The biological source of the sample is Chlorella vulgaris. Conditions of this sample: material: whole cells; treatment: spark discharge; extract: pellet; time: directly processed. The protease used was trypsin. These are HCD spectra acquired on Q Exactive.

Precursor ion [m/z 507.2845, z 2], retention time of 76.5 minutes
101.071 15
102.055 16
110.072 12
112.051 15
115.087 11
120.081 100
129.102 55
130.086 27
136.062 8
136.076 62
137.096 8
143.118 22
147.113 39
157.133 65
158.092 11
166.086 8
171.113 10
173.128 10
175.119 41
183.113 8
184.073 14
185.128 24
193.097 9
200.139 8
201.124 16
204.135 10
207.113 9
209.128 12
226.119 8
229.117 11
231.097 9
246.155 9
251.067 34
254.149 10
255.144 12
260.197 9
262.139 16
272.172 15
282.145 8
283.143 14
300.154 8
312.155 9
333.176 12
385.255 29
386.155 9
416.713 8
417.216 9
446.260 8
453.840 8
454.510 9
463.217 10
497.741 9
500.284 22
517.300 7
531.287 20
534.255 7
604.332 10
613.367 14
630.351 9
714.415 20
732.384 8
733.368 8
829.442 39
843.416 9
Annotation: 175.119 is y1 +R | 272.172 is y2 +P | 385.255 is y3 +L | 500.284 is y4 +D | 613.367 is y5 +L | 714.415 is y6 +T | 829.442 is y7 +D | 185.128 is b2 +AL | 300.154 is b3 +D | 158.092 is y1-NH3 | 255.144 is y2-NH3 | 282.145 is b3-H2O | 157.133 is a2
Candidate: ALDTLDLPR (0.99)
Formula: C44H76N12O15
Monoisotopic mass: 1012.5553 Da
Mass error: -0.9 ppm
Share of listed intensity explained: 28%
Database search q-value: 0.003
Precursor neutral mass: 1012.554 Da